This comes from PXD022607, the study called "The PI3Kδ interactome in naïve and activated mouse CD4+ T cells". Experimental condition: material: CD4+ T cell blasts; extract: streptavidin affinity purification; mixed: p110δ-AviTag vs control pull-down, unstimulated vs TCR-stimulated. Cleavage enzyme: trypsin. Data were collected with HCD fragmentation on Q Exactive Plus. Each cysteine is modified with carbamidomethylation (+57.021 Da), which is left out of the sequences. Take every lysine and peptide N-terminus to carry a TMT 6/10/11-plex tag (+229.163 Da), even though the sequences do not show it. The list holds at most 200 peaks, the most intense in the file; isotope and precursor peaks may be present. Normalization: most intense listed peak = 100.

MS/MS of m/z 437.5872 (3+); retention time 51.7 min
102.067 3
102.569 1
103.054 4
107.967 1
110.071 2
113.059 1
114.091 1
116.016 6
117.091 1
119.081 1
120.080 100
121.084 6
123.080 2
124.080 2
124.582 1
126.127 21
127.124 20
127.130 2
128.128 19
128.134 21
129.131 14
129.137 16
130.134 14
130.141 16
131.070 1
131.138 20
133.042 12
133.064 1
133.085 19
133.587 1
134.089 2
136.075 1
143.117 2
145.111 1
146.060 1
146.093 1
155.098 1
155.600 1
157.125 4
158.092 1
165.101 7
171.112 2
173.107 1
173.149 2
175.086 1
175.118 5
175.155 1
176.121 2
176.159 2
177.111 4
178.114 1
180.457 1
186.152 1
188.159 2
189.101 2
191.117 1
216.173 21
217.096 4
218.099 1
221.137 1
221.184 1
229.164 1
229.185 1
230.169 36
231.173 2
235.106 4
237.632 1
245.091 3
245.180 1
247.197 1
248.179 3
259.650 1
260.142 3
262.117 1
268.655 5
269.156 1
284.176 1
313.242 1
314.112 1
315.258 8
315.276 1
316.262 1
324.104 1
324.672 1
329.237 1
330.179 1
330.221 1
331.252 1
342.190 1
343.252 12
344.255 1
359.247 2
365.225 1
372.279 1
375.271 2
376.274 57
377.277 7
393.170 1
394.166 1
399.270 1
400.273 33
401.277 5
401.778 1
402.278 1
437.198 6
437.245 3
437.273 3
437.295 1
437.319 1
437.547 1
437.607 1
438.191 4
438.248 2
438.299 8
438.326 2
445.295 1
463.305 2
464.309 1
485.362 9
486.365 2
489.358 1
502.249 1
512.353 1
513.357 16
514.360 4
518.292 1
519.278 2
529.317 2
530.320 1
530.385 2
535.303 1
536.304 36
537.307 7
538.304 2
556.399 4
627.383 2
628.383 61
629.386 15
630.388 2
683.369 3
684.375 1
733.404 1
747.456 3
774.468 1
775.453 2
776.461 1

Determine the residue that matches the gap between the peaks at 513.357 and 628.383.
The spacing of 115.026 matches aspartate (D), whose residue mass is 115.027.

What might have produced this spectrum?
IGLDFCK, probability 0.99

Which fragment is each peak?
imm. F	120.080
imm. F isotope	121.084
tag reporter	126.127
tag reporter	127.124
tag reporter	127.130
tag reporter	128.128
tag reporter	128.134
tag reporter	129.131
tag reporter	129.137
tag reporter	130.134
tag reporter	130.141
tag reporter	131.138
imm. C(cam)	133.042
internal-GL-CO	143.117
internal-GL	171.112
tag ion	230.169
tag ion isotope	231.173
y(2)-NH3++	260.142
y(2)++	268.655
y(2)++ isotope	269.156
a(1)	315.258
a(1) isotope	316.262
y(3)++	342.190
b(1)	343.252
b(1) isotope	344.255
y(1)-NH3	359.247
a(2)	372.279
y(1)	376.274
y(1) isotope	377.277
b(2)	400.273
b(2) isotope	401.277
b(2) 2nd isotope	402.278
a(3)	485.362
a(3) isotope	486.365
b(3)	513.357
b(3) isotope	514.360
y(2)-H2O	518.292
y(2)-NH3	519.278
y(2)	536.304
y(2) isotope	537.307
b(4)	628.383
b(4) isotope	629.386
b(4) 2nd isotope	630.388
y(3)	683.369
y(3) isotope	684.375
a(5)	747.456
b(5)	775.453
b(5) isotope	776.461